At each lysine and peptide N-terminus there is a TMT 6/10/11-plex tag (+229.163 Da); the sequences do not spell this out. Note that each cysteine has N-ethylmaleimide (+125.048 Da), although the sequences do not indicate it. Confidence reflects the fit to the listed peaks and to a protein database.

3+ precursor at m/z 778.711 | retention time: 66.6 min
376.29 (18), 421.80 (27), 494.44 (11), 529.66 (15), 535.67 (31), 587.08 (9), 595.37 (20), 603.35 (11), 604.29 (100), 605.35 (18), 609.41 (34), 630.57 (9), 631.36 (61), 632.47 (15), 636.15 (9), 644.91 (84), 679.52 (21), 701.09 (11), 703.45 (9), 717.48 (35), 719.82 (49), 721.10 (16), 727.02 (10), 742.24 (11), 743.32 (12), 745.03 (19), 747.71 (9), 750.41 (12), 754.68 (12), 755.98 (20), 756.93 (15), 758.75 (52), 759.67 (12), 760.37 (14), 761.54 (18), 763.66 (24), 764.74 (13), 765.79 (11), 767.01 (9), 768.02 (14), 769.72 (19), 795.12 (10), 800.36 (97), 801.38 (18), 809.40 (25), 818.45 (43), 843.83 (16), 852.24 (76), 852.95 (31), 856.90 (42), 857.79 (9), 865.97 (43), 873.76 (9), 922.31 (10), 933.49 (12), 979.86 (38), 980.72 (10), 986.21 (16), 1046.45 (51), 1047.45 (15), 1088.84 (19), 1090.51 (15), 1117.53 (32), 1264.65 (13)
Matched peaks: 376.29 (y1), 421.80 (b5(2+)), 535.67 (b6(2+)), 603.35 (a3), 604.29 (y2), 605.35 (y2 iso1), 609.41 (b7(2+)), 631.36 (b3), 632.47 (b3 iso1), 644.91 (b8(2+)), 717.48 (y3), 758.75 (b9(2+)), 809.40 (b10(2+)), 818.45 (y4), 852.24 (y10(2+)), 856.90 (b11-H2O(2+)), 865.97 (b11(2+)), 979.86 (b12(2+)), 1046.45 (y5), 1047.45 (y5 iso1), 1117.53 (y6), 1264.65 (y7)
Proposed peptide: TYHPNCFACTICK
Chance of being right: 0.99
Chemical formula: C99[13C]8H158N22[15N]2O28S3; Matched intensity: 55%; Backbone bonds with an ion: 9 of 12; Order taken from the database: T1-H3, P4-N5

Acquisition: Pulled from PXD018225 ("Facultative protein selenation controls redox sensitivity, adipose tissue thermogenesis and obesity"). Organism of origin: Mus musculus. Proteolysis was carried out with trypsin. The instrument was LTQ Orbitrap Velos, and the fragmentation method was CID. The fragment scans are low resolution (about ±0.5 m/z).